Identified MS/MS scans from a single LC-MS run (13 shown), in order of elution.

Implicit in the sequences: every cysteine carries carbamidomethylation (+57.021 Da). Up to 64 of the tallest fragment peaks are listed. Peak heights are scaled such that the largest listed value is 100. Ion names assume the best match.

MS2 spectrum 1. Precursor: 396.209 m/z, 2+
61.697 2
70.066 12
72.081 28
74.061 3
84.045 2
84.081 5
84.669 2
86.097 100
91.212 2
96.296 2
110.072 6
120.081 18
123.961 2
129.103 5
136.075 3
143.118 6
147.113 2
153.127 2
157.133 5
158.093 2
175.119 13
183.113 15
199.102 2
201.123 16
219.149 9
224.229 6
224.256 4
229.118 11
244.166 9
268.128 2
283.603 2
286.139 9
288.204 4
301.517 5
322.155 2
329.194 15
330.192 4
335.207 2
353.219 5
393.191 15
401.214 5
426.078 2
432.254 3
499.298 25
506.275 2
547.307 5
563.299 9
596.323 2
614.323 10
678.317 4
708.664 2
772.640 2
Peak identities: L/I immonium 86.097 | y1-NH3 158.093 | y1 175.119 | a2 201.123 | b2 229.118 | b3-H2O 268.128 | b3 286.139 | y2 322.155 | y3-CH4SO 329.194 | y3 393.191 | y5-CH4SO 499.298 | y4 506.275 | y5 563.299 | y6-CH4SO 614.323 | y6 678.317
Putative IDs:
#1 LDGIAM(+15.99)R (99%)
Molecular formula: C32H58N10O11S
Protein match: Type I glyceraldehyde-3-phosphate dehydrogenase (gap, A0ABY6I3E6)
Location: 228-234

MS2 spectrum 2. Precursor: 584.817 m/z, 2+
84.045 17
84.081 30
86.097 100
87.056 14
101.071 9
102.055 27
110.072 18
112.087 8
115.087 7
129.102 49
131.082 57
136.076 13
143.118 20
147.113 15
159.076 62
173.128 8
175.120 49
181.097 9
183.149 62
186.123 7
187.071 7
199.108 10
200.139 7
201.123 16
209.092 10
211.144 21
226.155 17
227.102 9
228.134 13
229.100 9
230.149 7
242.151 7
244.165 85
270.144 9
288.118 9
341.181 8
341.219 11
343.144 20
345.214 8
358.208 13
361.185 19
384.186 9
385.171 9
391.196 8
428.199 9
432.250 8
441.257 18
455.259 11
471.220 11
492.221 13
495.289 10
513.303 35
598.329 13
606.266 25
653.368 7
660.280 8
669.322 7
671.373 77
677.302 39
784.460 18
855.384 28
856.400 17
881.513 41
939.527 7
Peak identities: E-H2O immonium 84.045 | K-NH3 immonium 84.081 | L/I immonium 86.097 | E immonium 102.055 | y1-H2O 129.102 | a2 131.082 | y1 147.113 | b2 159.076 | int. IS-CO 173.128 | int. TP-H2O 181.097 | int. PI-CO 183.149 | int. TP 199.108 | int. IS 201.123 | int. EP-H2O 209.092 | int. PI 211.144 | y2-H2O 226.155 | int. EP 227.102 | y2 244.165 | int. PAT 270.144 | b3 288.118 | int. APAT 341.181 | y3 345.214 | b4 385.171 | y9-H2O 2+ 432.250 | y9 2+ 441.257 | y5-H2O 495.289 | y5 513.303 | y7-H2O 653.368 | y7 671.373 | y8 784.460 | y9 881.513
Putative IDs:
#1 SAEPISAPATPK (99%)
Molecular formula: C51H85N13O18

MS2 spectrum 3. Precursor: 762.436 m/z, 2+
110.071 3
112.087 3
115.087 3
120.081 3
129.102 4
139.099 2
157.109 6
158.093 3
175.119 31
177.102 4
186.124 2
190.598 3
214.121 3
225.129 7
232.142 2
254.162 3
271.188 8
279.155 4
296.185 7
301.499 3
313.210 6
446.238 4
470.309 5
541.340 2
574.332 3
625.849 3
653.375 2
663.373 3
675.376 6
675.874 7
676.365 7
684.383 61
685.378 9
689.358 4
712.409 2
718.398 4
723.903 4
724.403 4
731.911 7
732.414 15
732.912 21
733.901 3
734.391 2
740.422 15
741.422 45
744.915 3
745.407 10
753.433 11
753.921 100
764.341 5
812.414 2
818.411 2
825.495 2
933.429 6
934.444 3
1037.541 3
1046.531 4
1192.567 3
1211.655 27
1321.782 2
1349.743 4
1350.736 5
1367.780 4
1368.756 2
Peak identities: R-NH3 immonium 112.087 | y1-H2O 157.109 | y1-NH3 158.093 | y1 175.119 | int. RP 254.162 | b2-NH3 296.185 | b2 313.210 | y4 470.309 | y5 541.340 | b12 2+ 625.849 | b13 2+ 675.376 | y13-NH3 2+ 675.874 | y13 2+ 684.383 | y7 712.409 | precursor-H2O 2+ 753.433 | precursor-NH3 2+ 753.921 | y8 825.495 | b10-NH3 1037.541 | y12 1211.655 | b13 1349.743 | y13-NH3 1350.736
Putative IDs:
#1 RRPGMTIGNAPVVR (99%)
Molecular formula: C64H114N24O17S

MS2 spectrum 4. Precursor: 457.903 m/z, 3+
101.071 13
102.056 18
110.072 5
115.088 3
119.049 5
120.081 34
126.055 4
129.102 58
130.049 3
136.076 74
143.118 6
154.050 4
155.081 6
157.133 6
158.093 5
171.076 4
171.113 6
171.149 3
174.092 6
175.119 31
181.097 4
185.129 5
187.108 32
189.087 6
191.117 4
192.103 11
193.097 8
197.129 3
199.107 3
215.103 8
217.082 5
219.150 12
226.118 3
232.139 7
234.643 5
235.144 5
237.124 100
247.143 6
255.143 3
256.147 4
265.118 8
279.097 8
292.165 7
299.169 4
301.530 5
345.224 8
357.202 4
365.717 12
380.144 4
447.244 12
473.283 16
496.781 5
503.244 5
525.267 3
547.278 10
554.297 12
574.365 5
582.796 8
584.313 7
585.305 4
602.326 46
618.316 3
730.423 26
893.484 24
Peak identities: Q immonium 101.071 | E immonium 102.056 | Y immonium 136.076 | int. LG-CO 143.118 | y1-NH3 158.093 | int. LG 171.113 | y1 175.119 | int. DV-CO 187.108 | int. DV 215.103 | y2 232.139 | a2 237.124 | b2 265.118 | int. YD 279.097 | int. YK 292.165 | int. QLG 299.169 | y3 345.224 | y6-NH3 2+ 357.202 | y6 2+ 365.717 | b3 380.144 | y7 2+ 447.244 | y4 473.283 | y8 2+ 496.781 | y9 2+ 554.297 | y5-H2O 584.313 | y5-NH3 585.305 | y5 602.326 | y6 730.423 | y7 893.484
Putative IDs:
#1 TYDVYKEQLGR (99%)
Molecular formula: C61H94N16O20
Protein match: FxSxx-COOH system tetratricopeptide repeat protein (fxsT, A0ABY6I2X8)
Location: 1070-1080

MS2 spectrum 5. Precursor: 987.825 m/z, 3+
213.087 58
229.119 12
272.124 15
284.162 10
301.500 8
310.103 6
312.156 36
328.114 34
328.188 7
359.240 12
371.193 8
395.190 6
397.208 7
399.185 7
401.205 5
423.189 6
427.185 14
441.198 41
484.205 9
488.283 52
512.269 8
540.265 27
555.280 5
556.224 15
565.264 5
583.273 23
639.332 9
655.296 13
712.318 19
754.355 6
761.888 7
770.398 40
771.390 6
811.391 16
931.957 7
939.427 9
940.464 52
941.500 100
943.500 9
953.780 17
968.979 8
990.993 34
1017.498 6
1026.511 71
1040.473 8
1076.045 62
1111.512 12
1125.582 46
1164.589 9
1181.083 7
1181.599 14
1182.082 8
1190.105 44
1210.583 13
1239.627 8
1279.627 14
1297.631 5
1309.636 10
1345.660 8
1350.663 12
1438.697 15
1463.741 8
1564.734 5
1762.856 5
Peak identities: int. DP 213.087 | int. VE 229.119 | b3 272.124 | int. VDP 312.156 | int. DPD 328.114 | int. VEV 328.188 | y3 359.240 | int. VDPD 427.185 | int. PDVE 441.198 | b5 484.205 | y4 488.283 | int. PDVEV 540.265 | a6 555.280 | b6-H2O 565.264 | b6 583.273 | int. PDVEVV 639.332 | b7 712.318 | y14-NH3 2+ 761.888 | y14 2+ 770.398 | b8 811.391 | y17-NH3 2+ 931.957 | y17 2+ 940.464 | y8 941.500 | y18 2+ 990.993 | y19-H2O 2+ 1017.498 | y19 2+ 1026.511 | y20 2+ 1076.045 | y21 2+ 1125.582 | y22-H2O 2+ 1181.083 | y22-NH3 2+ 1181.599 | y22 2+ 1190.105 | y23 2+ 1239.627 | y25 2+ 1345.660
Putative IDs:
#1 GVDPDVEVVATPQDQAAGRDPQLDEAIR (90%)
Molecular formula: C124H201N37O47
Protein match: Tricorn protease homolog (OGH68_11550, A0ABY6I7V6)
Location: 1022-1049

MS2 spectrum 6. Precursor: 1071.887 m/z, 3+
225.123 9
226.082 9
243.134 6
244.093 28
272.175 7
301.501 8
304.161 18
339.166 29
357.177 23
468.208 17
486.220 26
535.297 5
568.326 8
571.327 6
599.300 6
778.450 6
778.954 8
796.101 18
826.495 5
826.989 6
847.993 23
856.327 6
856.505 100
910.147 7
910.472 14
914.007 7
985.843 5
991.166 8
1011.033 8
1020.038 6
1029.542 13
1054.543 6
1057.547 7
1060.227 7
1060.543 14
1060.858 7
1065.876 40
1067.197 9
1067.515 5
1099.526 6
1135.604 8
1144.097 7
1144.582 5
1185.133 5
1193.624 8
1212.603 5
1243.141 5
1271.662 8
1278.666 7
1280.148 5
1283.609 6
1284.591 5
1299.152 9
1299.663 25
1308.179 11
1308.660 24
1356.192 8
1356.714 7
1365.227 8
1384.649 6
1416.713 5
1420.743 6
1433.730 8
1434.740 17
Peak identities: b2-H2O 225.123 | int. NE-H2O 226.082 | b2 243.134 | int. NE 244.093 | b3-H2O 339.166 | b3 357.177 | b4-H2O 468.208 | b4 486.220 | y5 535.297 | y10 2+ 568.326 | b5 599.300 | y15-NH3 2+ 847.993 | y15 2+ 856.505 | y16 2+ 914.007 | y18-H2O 2+ 1020.038 | precursor-H2O 3+ 1065.876 | y20-NH3 2+ 1135.604 | y20 2+ 1144.097 | y21-NH3 2+ 1185.133 | y21 2+ 1193.624 | b23 2+ 1271.662 | y24-H2O 2+ 1299.152 | y24-NH3 2+ 1299.663 | y24 2+ 1308.179 | y25-NH3 2+ 1356.192 | y26-NH3 2+ 1420.743
Putative IDs:
#1 EINELGGDVTETEDGLHIRPRPLHGGVFR (90%)
Molecular formula: C139H221N43O45
Protein match: 3-phosphoshikimate 1-carboxyvinyltransferase (aroA, A0ABY6IEF2)
Location: 379-407

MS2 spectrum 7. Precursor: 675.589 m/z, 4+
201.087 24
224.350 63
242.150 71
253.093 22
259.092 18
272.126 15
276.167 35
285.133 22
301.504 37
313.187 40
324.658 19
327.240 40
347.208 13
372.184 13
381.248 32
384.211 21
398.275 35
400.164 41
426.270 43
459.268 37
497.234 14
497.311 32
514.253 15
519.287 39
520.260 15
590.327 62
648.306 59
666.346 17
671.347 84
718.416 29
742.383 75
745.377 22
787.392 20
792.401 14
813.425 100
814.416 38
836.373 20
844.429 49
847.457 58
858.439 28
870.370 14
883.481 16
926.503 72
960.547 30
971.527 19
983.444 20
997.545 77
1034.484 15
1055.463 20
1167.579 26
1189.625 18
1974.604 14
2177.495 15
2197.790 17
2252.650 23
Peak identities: b3 272.126 | y3 347.208 | int. FHD 400.164 | b5 514.253 | y5 519.287 | y6 590.327 | y13 2+ 666.346 | y7 718.416 | b7-H2O 742.383 | y15 2+ 745.377 | y16-NH3 2+ 787.392 | y17 2+ 844.429 | y8 847.457 | y9 960.547 | y11 1189.625
Putative IDs:
#1 AAEELVFHDPTTGAANDIEKATATAR (90%)
Molecular formula: C115H183N33O42
Protein match: ATP-dependent zinc metalloprotease FtsH (ftsH, A0ABY6I9C2)
Location: 493-518
Likely interfering peptide: YRAEQPILAFTTDQDTR (3+, m/z 675.68): y2 276.167 | b5 648.306 | y7 836.373 | b8 971.527 | y8 983.444

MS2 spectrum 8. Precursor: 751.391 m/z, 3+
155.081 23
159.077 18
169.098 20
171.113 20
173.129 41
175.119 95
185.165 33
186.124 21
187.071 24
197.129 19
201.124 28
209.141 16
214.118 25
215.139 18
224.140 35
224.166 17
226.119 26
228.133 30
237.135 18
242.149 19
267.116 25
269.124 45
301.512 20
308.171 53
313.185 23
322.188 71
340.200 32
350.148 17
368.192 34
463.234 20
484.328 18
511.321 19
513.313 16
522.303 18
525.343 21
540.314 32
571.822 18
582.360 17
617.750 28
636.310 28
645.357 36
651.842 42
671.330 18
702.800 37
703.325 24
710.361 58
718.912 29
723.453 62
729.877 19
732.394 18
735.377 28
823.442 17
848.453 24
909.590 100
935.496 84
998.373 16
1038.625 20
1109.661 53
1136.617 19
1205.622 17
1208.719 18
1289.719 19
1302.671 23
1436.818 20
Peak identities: a2 159.077 | y1 175.119 | b2 187.071 | int. PSK 313.185 | y4 484.328 | y13 2+ 718.912 | y8 909.590 | y9 1038.625 | y10 1109.661 | y11 1208.719 | y13 1436.818
Putative IDs:
#1 ADQCVQNPMVAEPSKLPVLR (90%)
Molecular formula: C96H162N28O30S2

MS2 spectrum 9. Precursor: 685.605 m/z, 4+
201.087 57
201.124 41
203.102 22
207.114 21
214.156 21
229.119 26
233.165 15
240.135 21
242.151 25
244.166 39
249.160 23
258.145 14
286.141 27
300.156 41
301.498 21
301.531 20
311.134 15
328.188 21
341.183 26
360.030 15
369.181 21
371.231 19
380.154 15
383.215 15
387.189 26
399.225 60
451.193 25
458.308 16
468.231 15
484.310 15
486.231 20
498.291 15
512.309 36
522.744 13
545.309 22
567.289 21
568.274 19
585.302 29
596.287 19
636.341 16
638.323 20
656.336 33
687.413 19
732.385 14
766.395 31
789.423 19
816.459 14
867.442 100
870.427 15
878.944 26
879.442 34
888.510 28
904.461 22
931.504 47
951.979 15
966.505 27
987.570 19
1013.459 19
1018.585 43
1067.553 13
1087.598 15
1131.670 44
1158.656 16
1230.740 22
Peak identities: int. SAV-H2O 240.135 | int. AVA 242.151 | y2 244.166 | int. SAV 258.145 | b4-NH3 311.134 | y7-H2O 2+ 371.231 | b6 486.231 | b7-H2O 567.289 | b7-NH3 568.274 | b7 585.302 | b8-H2O 638.323 | b8 656.336 | y15 2+ 789.423 | y17 2+ 904.461 | y18-H2O 2+ 951.979 | y10 1018.585 | y11 1131.670 | y12 1230.740
Putative IDs:
#1 QAAGSAVAYLDDDTMVLSATTASKKPK (90%)
Molecular formula: C117H195N31O42S
Protein match: Polyribonucleotide nucleotidyltransferase (pnp, A0ABY6IDH1)
Location: 32-58

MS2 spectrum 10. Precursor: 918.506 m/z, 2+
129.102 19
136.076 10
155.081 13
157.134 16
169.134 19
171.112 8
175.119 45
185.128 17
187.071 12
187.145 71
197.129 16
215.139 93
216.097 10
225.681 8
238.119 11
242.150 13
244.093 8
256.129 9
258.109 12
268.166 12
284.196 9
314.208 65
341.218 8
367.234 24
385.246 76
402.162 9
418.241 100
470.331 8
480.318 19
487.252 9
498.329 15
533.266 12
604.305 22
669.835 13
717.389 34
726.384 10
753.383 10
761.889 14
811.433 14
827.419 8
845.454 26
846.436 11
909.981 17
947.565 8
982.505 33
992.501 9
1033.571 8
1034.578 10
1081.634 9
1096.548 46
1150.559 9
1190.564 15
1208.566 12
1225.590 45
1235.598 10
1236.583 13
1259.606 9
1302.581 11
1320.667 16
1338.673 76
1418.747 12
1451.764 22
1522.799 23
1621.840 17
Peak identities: int. AI-CO 157.134 | int. VA 171.112 | y1 175.119 | int. AI 185.128 | int. AD 187.071 | a2 187.145 | b2-H2O 197.129 | b2 215.139 | int. EN-CO 216.097 | int. QL 242.150 | int. EN 244.093 | int. IVA 284.196 | b3 314.208 | b4-H2O 367.234 | b4 385.246 | y4 418.241 | a5 470.331 | b5-H2O 480.318 | b5 498.329 | y5 533.266 | y6 604.305 | y12 2+ 669.835 | y7 717.389 | y13 2+ 726.384 | y14-NH3 2+ 753.383 | y15 2+ 811.433 | y8 845.454 | precursor-NH3 2+ 909.981 | y9 982.505 | y10 1096.548 | y11-NH3 1208.566 | y11 1225.590 | y12-H2O 1320.667 | y12 1338.673 | b13 1418.747 | y13 1451.764 | y14 1522.799
Putative IDs:
#1 TIVAILENHQLADGSVR (99%)
Molecular formula: C79H134N24O26
Protein match: Serine--tRNA ligase (serS, A0ABY6I898)
Location: 389-405

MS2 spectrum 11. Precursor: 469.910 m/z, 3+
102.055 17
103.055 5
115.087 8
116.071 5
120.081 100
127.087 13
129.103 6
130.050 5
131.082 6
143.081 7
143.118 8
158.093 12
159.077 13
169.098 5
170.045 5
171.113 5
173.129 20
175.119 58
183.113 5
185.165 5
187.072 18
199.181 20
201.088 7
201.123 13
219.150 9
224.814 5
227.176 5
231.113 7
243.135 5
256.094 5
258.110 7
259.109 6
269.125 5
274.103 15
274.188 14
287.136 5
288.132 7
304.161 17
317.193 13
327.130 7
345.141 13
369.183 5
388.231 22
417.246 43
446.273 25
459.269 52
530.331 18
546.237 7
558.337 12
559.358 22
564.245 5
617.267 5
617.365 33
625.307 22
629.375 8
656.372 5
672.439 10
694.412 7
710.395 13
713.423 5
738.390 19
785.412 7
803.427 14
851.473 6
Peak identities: E immonium 102.055 | F immonium 120.081 | y1-NH3 158.093 | a2 173.129 | y1 175.119 | b2-H2O 183.113 | b2 201.123 | int. SAD-H2O 256.094 | int. ADA 258.110 | int. SAD 274.103 | y2-NH3 287.136 | y2 304.161 | int. SADA 345.141 | y3 417.246 | y4 530.331 | y5 617.365 | y7-H2O 785.412 | y7 803.427
Putative IDs:
#1 ISADAFGESLIER (99%)
Molecular formula: C61H98N16O22

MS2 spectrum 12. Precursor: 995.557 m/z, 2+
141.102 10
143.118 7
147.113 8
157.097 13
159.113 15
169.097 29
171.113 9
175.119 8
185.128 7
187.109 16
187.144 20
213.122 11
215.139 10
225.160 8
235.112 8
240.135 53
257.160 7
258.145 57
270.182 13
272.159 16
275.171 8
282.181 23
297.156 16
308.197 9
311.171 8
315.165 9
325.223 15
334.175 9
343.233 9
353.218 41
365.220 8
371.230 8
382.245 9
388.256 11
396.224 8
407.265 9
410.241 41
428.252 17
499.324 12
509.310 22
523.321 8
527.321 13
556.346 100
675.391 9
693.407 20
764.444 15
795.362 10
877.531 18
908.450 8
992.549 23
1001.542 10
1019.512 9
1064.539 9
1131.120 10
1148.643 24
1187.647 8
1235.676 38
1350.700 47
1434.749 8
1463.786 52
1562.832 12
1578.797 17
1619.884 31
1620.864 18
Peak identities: int. PA-CO 141.102 | int. IG-CO 143.118 | y1 147.113 | b2 157.097 | int. PA 169.097 | int. IG 171.113 | int. IA 185.128 | int. TI-CO 187.144 | int. TI 215.139 | b3-H2O 240.135 | y2-H2O 257.160 | b3 258.145 | int. IGV 270.182 | int. TIG 272.159 | y2 275.171 | int. PAL 282.181 | a4 343.233 | b4-H2O 353.218 | b4 371.230 | y3 388.256 | b5-H2O 410.241 | b5 428.252 | a6 499.324 | b6-H2O 509.310 | b6 527.321 | y5 556.346 | y6 693.407 | y7 764.444 | y8 877.531 | y9 992.549 | y11 1148.643 | y12 1235.676 | y13 1350.700 | b15 1434.749 | y14 1463.786 | y16 1619.884
Putative IDs:
#1 GVTIGVLDSGVDIAHPALQK (99%)
Molecular formula: C88H148N24O28

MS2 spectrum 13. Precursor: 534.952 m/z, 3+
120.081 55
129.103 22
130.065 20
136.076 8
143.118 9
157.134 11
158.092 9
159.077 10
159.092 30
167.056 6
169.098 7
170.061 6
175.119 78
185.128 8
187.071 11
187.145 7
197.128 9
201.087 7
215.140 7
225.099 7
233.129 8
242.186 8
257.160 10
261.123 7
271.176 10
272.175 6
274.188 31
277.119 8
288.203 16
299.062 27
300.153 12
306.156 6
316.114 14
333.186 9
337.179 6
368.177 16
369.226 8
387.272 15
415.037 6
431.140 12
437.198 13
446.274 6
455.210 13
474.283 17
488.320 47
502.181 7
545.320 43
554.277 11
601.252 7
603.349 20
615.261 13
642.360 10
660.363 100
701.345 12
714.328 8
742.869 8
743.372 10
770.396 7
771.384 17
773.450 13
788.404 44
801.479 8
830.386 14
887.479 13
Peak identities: F immonium 120.081 | y1-NH3 158.092 | y1 175.119 | int. TL-CO 187.145 | int. TL-H2O 197.128 | int. TL 215.140 | int. HS 225.099 | y2-NH3 257.160 | y2 274.188 | int. FE 277.119 | int. ELG 300.153 | b3 368.177 | y3 387.272 | b4-H2O 437.198 | b4 455.210 | y4 488.320 | b5 554.277 | y5 603.349 | y6-H2O 642.360 | y6 660.363 | b6 701.345 | y7 773.450 | b7 830.386
Putative IDs:
#1 MVHSVFELGDTLVR (99%)
Molecular formula: C71H115N19O21S
Protein match: Hemolysin family protein (OGH68_11505, A0ABY6I4Y9)
Location: 188-201

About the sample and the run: Source organism: Streptomyces peucetius subsp. caesius. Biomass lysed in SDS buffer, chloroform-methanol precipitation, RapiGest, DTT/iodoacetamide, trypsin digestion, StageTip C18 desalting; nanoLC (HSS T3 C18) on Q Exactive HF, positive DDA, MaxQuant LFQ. Digestion protease: trypsin. The instrument was Q Exactive HF, and the fragmentation method was HCD.